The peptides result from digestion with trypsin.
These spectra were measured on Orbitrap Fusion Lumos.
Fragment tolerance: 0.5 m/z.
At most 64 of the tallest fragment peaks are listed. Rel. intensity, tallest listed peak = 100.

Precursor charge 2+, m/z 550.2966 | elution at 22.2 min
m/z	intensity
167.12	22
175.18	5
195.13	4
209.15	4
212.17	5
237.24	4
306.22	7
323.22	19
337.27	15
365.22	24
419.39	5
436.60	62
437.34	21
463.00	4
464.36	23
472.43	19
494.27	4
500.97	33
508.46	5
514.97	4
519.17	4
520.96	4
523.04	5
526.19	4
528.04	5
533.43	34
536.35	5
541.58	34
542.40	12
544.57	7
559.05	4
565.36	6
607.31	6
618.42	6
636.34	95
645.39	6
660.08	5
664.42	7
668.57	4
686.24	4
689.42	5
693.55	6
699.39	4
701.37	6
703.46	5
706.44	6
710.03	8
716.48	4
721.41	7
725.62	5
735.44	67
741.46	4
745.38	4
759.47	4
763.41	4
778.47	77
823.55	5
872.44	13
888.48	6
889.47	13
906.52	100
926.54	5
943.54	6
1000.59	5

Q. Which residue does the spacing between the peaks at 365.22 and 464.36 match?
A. The distance between the peaks is 99.14, which fits the residue mass of valine (V), 99.07.

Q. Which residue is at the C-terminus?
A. Arginine, written R.

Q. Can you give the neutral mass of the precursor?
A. The m/z less the proton mass (1.00728), all multiplied by 2, is 1098.579 Da.

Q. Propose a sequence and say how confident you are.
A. VGAHVSISSSR
ID confidence: near certain
Also possible: nothing close

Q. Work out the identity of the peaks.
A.
y1: 175.18
a4: 337.27
b4: 365.22
y8^2: 436.60
b5: 464.36
y9^2: 472.43
y10^2: 500.97
precursor-H2O^2: 541.58
y6-H2O: 618.42
y6: 636.34
b7: 664.42
y7: 735.44
y8: 872.44
y9-NH3: 926.54
y9: 943.54
y10: 1000.59

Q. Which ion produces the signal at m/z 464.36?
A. m/z 464.36 is identified as b5, representing the first 5 residues (VGAHV), charge 1+.

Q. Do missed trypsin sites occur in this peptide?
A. None were missed.

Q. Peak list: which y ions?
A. y1, y6, y7, y8, y9 and y10.

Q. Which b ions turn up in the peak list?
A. b4, b5 and b7.